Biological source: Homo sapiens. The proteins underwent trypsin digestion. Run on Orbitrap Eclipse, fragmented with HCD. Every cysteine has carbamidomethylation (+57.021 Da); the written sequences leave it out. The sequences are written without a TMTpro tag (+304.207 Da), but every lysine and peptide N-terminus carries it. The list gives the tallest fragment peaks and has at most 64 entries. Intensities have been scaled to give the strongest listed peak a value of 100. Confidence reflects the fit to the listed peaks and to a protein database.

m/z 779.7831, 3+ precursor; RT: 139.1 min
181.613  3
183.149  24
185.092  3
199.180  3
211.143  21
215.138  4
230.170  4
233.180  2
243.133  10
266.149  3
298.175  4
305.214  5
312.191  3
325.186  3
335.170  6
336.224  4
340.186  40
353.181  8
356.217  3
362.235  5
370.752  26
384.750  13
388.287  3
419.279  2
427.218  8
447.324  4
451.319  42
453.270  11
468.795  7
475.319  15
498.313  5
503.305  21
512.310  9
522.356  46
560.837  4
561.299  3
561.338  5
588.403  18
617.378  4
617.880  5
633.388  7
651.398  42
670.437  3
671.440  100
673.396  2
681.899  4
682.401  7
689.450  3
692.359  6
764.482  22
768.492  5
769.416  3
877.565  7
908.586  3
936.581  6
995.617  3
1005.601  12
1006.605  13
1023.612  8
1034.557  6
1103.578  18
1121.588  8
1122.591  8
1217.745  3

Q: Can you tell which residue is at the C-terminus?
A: The residue is lysine (K).

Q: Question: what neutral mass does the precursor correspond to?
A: Taking the proton mass 1.00728 off the m/z and then multiplying by 3 gives 2336.327 Da.

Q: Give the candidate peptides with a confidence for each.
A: GLLT[Phospho]PPASPLELLEAK
Match probability: 99%
Could also be: none in contention

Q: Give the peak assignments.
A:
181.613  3 [?]
183.149  24 [int. PL-CO]
185.092  3 [int. SP]
199.180  3 [?]
211.143  21 [int. PL]
215.138  4 [int. LE-CO]
230.170  4 [?]
233.180  2 [?]
243.133  10 [int. LE]
266.149  3 [int. PPA]
298.175  4 [int. SPL]
305.214  5 [tag ion]
312.191  3 [?]
325.186  3 [?]
335.170  6 [?]
336.224  4 [?]
340.186  40 [int. PLE]
353.181  8 [int. PPAS]
356.217  3 [int. LEL]
362.235  5 [b1]
370.752  26 [?]
384.750  13 [?]
388.287  3 [?]
419.279  2 [?]
427.218  8 [int. SPLE]
447.324  4 [a2]
451.319  42 [y1]
453.270  11 [int. PLEL]
468.795  7 [?]
475.319  15 [b2]
498.313  5 [?]
503.305  21 [?]
512.310  9 [?]
522.356  46 [y2]
560.837  4 [?]
561.299  3 [?]
561.338  5 [?]
588.403  18 [b3]
617.378  4 [?]
617.880  5 [?]
633.388  7 [y3-H2O]
651.398  42 [y3]
670.437  3 [?]
671.440  100 [b4-H3PO4]
673.396  2 [?]
681.899  4 [?]
682.401  7 [?]
689.450  3 [?]
692.359  6 [?]
764.482  22 [y4]
768.492  5 [b5-H3PO4]
769.416  3 [b4]
877.565  7 [y5]
908.586  3 [?]
936.581  6 [b7-H3PO4]
995.617  3 [?]
1005.601  12 [?]
1006.605  13 [y6]
1023.612  8 [b8-H3PO4]
1034.557  6 [b7]
1103.578  18 [b8-H2O]
1121.588  8 [b8]
1122.591  8 [b8 13C]
1217.745  3 [?]